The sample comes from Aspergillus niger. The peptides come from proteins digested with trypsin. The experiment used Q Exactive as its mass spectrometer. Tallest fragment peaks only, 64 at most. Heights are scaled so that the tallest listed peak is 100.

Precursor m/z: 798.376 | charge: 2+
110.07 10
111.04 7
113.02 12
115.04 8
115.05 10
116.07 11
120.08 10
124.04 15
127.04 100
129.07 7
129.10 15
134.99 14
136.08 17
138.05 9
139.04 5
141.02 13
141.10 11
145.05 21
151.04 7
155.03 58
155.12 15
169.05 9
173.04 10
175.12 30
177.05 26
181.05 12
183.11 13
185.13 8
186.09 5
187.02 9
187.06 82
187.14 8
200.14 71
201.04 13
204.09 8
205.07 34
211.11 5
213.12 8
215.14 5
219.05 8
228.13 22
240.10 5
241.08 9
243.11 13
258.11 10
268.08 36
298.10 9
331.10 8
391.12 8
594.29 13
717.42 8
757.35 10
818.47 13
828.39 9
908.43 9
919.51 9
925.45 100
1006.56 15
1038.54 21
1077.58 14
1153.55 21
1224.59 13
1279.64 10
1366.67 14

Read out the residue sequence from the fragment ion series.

The 2+ precursor ion, m/z 798.376, has neutral mass 1594.737 Da.

y-ion series, C-terminus onward, starting at 19.018 (water plus a proton):
y1 175.12: +156.10 = R
y? 594.29: +419.17 = a gap, left open
y? 757.35: +163.06 = Y
y? 828.39: +71.04 = A
y? 925.45: +97.06 = P
y? 1038.54: +113.09 = L/I
y? 1153.55: +115.01 = D
y? 1224.59: +71.04 = A
Mass difference, last y ion to MH+: 371.15 = a gap, left open

Take a proton (1.007) as the start and read the b series from the N-terminus:
b? 115.05: +114.04 = a mass that would fit N, or G + G
b? 243.11: +128.06 = Q

From b 243.11, y 1224.59 and the neutral mass: 129.05 = E

Together the steps give [114.04 Da]QEADLPAY[419.17 Da]R, with each open stretch written as its mass. L = Leu or Ile.

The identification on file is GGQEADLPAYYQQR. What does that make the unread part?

- GG: calculated 114.043, observed 114.04
- YQQ: calculated 419.180, observed 419.17
Its calculated mass is 1594.738 Da, and the precursor gives 1594.737.

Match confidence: 0.99
Fragment assignments:
y1: 175.12
y4: 594.29
y5: 757.35
y6: 828.39
y7: 925.45
y8: 1038.54
y9: 1153.55
y10: 1224.59
b2: 115.05
b3: 243.11
y7-NH3: 908.43
imm. Y: 136.08